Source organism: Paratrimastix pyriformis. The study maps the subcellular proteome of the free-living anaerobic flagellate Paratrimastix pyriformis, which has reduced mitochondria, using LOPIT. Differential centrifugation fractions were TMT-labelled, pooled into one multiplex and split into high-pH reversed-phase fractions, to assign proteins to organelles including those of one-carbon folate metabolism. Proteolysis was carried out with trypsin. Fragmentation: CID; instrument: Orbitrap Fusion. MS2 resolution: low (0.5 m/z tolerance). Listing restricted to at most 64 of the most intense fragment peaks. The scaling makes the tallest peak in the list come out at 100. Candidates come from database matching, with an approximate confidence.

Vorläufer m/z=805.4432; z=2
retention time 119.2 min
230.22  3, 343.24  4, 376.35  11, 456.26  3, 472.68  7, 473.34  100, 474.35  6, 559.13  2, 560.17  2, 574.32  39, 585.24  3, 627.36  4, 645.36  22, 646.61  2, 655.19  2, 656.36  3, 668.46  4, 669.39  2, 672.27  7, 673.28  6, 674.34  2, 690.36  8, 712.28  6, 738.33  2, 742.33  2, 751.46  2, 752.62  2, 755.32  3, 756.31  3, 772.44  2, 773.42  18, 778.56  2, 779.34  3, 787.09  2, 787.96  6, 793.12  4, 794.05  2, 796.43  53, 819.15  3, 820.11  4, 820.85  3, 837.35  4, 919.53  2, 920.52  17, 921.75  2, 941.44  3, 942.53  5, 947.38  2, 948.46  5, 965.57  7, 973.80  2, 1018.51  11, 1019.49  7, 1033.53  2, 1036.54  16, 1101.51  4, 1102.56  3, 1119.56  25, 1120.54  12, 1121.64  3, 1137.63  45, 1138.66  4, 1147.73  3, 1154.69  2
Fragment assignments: 376.35 [y1 +K(tmt)]; 473.34 [y2 +P]; 574.32 [y3 +T]; 645.36 [y4 +A]; 773.42 [y5 +Q]; 920.52 [y6 +F]; 1147.73 [y8 +NL]; 690.36 [b6]; 837.35 [b7 +F]; 965.57 [b8 +Q]; 1036.54 [b9 +A]; 1137.63 [b10 +T]; 456.26 [y2-NH3]; 627.36 [y4-H2O]; 672.27 [b6-H2O]; 947.38 [b8-H2O]; 948.46 [b8-NH3]; 1018.51 [b9-H2O]; 1119.56 [b10-H2O]; 796.43 [precursor-H2O++]; 474.35 [y2 isotope]; 1138.66 [b10 isotope]
Top hit: SVFENLFQATPK(tmt) (prob. 99%)
PTMs: a TMT 6/10/11-plex tag on K12
Molecular formula: C72[13C]4H117N16[15N]O21
Monoisotopic mass: 1608.8714 Da
Precursor error: +0.2 ppm
Intensity explained: 75%
Measured neutral mass: 1608.872 Da
Order not fixed by the main ion series: S1-E4, N5-L6